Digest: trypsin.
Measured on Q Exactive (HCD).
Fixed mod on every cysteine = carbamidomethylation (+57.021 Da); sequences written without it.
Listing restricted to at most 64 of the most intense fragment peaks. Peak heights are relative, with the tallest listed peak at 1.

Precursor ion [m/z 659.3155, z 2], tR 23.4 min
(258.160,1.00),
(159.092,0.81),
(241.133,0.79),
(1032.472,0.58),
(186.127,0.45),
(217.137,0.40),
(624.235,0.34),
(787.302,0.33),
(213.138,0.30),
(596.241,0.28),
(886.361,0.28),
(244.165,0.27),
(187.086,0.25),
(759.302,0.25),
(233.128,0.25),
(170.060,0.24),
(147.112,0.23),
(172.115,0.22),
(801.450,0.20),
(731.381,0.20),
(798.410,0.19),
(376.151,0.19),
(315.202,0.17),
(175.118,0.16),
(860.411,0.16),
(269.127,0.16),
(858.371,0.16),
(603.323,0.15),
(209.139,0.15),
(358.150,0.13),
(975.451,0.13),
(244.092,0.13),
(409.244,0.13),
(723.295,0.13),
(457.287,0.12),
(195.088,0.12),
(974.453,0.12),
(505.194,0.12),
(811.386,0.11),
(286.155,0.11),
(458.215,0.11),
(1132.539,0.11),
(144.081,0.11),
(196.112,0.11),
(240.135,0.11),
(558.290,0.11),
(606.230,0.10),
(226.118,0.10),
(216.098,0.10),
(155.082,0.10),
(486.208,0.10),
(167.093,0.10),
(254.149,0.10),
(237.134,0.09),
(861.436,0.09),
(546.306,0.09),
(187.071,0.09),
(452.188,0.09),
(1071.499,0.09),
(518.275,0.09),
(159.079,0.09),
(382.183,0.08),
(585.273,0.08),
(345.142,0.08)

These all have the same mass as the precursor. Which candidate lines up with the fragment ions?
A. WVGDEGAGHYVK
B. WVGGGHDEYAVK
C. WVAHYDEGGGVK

Answer: A, WVGDEGAGHYVK. Matched b and y ions by option: 8 for A, 4 for B and 3 for C.

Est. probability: 0.99
Assignments:
147.11: y1
409.24: y3
546.31: y4
603.32: y5
731.38: y7
975.45: y9
1032.47: y10
286.16: b2
258.16: a2
358.15: int(GHY)
159.09: imm W